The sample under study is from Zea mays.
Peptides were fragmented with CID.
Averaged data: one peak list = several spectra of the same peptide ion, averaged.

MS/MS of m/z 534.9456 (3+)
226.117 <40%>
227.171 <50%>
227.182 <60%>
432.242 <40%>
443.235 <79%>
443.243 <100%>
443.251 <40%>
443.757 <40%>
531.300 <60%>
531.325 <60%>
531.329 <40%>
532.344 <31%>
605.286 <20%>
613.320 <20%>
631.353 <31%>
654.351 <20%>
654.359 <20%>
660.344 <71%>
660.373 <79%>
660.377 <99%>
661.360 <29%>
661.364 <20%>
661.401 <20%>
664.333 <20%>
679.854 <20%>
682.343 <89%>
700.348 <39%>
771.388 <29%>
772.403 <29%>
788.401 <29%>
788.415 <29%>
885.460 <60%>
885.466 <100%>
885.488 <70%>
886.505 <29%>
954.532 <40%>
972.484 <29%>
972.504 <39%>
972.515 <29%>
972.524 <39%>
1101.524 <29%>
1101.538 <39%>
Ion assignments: 432.242 [y4+] | 531.325 [y5+] | 660.344 [y6+] | 788.415 [y7+] | 885.466 [y8+] | 443.235 [y8++] | 972.504 [y9+] | 1101.538 [y10+] | 227.171 [b2+] | 771.388 [y7-NH3+] | 613.320 [b6-H2O+] | 700.348 [b7-H2O+] | 682.343 [internal PQEVEV] | 772.403 [y7-NH3+ iso1]
Possible sequences:
1. IITSSESPQEVEVGK: 99%
PTMs: none | Chemical formula: C68H115N17O27 | Calculated mass: 1601.8148 Da | Cleavages seen: 8 of 14